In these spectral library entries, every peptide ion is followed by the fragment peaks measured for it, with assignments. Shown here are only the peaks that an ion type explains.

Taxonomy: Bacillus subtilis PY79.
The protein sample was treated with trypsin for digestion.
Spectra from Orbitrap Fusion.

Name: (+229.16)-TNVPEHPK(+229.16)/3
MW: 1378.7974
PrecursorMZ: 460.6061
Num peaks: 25
110.072 54 immonium H
199.108 2 internal PE-CO
227.103 3 internal PE
230.171 20 intact tag
235.119 2 internal HP
249.099 1 internal EH-H2O
267.109 2 internal EH
303.223 1 a1
331.219 7 b1
346.152 2 internal PEH-H2O
364.163 2 internal PEH
376.277 25 y1
417.267 4 a2
427.251 2 b2-H2O
445.262 44 b2
473.330 100 y2
516.335 33 a3
544.331 58 b3
592.380 3 y3-H2O
610.388 6 y3
641.384 4 b4
742.431 22 a5
753.401 1 b5-NH3
770.426 37 b5
836.484 3 y5
Confidence: 99%

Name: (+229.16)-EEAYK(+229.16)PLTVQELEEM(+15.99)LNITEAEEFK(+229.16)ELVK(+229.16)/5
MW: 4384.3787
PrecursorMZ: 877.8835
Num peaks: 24
120.081 25 immonium F
136.076 22 immonium Y
230.171 85 intact tag
258.109 11 internal QE
376.277 85 y1
475.346 22 y2
947.550 11 y12 2+
1079.611 73 b5
1221.799 11 y6
1261.759 11 a7
1289.755 33 b7
1372.793 22 b8-H2O
1390.804 44 b8
1471.858 20 b9-H2O
1489.872 44 b9
1550.920 24 y9
1617.932 57 b10
1679.973 22 y10
1746.972 100 b11
1781.016 48 y11
1860.048 53 b12
1989.101 64 b13
2008.148 27 y13
2118.134 39 b14
Confidence: 99%

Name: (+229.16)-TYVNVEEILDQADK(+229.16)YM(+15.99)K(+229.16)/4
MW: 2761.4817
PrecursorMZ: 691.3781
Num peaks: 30
102.055 8 immonium E
229.119 6 internal VE
230.171 45 intact tag
259.093 7 internal EE
331.219 6 b1
376.277 37 y1
459.315 7 y2-CH4SO
494.283 29 b2
593.352 27 b3
622.378 8 y3-CH4SO
707.395 100 b4
778.469 7 a5
806.464 47 b5
935.507 36 b6
979.640 35 y4-CH4SO
1036.557 10 a7
1043.636 12 y4
1064.550 59 b7
1094.665 16 y5-CH4SO
1158.663 10 y5
1177.634 9 b8
1229.701 12 y6
1293.762 29 y7-CH4SO
1340.739 7 y7-NH3
1408.787 56 y8-CH4SO
1472.789 28 y8
1521.873 48 y9-CH4SO
1585.872 18 y9
1634.958 11 y10-CH4SO
1763.998 11 y11-CH4SO
Confidence: 99%

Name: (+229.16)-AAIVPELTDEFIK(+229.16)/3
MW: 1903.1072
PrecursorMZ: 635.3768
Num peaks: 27
120.081 11 immonium F
197.129 3 internal VP
199.108 7 internal PE-CO
215.140 3 internal LT
217.083 7 internal TD
227.103 19 internal PE
230.171 21 intact tag
245.078 6 internal DE
301.208 5 b1
340.188 6 internal PEL
346.126 3 internal TDE
372.246 21 b2
376.277 54 y1
457.335 7 a3
485.330 58 b3
489.362 39 y2
556.263 5 internal PELTD
556.404 6 a4
584.399 100 b4
681.452 3 b5
747.463 5 y4-H2O
765.473 11 y4
782.500 6 a6
810.494 47 b6
880.501 12 y5
923.578 6 b7
981.548 7 y6
Confidence: 99%

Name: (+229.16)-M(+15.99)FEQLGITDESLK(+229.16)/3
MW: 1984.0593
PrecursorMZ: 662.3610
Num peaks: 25
217.083 16 internal TD
230.171 68 intact tag
376.277 100 y1
377.207 12 b1
489.361 38 y2
524.276 19 b2
576.394 53 y3
589.320 23 b3-CH4SO
653.319 44 b3
687.426 13 y4-H2O
705.436 31 y4
717.379 41 b4-CH4SO
753.382 8 a4
763.368 9 b4-H2O
781.377 82 b4
820.464 32 y5
830.463 22 b5-CH4SO
866.466 6 a5
887.485 71 b6-CH4SO
894.461 26 b5
903.499 6 y6-H2O
921.511 37 y6
951.482 76 b6
1000.569 8 b7-CH4SO
1064.566 7 b7
Confidence: 99%